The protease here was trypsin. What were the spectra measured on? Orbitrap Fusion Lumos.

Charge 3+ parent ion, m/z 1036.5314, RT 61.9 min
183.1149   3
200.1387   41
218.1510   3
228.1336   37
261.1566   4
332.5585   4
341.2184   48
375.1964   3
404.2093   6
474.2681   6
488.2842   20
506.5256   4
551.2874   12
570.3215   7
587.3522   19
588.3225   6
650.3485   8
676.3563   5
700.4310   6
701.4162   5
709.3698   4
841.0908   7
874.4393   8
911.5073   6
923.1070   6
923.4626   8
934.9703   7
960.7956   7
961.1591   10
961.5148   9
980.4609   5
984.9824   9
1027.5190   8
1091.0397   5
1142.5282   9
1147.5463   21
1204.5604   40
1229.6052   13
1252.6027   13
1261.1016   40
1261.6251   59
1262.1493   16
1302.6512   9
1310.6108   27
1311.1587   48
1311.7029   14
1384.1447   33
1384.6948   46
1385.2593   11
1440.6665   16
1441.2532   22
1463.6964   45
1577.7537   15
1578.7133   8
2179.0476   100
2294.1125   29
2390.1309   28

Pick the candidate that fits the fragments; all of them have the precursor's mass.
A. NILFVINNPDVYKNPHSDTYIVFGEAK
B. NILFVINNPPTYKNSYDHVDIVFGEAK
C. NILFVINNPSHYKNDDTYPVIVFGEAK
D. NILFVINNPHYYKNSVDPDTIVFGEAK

A

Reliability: secure
Peak assignments: a2 at 200.1387; y2 at 218.1510; b2 at 228.1336; internal-LF at 261.1566; b3 at 341.2184; y4 at 404.2093; internal-FVIN at 474.2681; b4 at 488.2842; y5 at 551.2874; b5-NH3 at 570.3215; b5 at 587.3522; y6 at 650.3485; b6 at 700.4310; b8-NH3 at 911.5073; y16(2+) at 934.9703; y20(2+) at 1147.5463; y21(2+) at 1204.5604; y11 at 1229.6052; y22-NH3(2+) at 1252.6027; y22(2+) at 1261.1016; y13 at 1463.6964; y14 at 1577.7537; y20 at 2294.1125; y21-H2O at 2390.1309